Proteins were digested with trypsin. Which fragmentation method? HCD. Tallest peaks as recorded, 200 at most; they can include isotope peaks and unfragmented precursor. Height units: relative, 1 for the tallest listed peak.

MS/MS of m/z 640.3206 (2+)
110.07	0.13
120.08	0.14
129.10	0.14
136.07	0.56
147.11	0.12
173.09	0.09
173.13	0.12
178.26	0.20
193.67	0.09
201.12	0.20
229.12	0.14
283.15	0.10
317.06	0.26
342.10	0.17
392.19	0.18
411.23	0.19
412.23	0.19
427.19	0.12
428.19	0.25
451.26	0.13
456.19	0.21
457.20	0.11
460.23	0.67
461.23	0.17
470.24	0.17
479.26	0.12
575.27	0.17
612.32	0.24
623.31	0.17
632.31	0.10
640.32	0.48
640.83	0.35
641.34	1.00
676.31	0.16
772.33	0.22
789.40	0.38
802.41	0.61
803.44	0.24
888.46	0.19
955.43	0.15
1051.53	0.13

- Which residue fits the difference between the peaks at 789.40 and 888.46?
  It works out to 99.06, which fits valine (V) (residue mass 99.07).

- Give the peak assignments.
  136.07 imm Y, 201.12 a2, 229.12 b2, 392.19 b3, 460.23 y4, 461.23 y4 isotope, 575.27 y5, 676.31 y6, 789.40 y7, 802.41 b7-18, 888.46 y8, 1051.53 y9

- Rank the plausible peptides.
  LDYVLTDPGMR
Certainty: 99%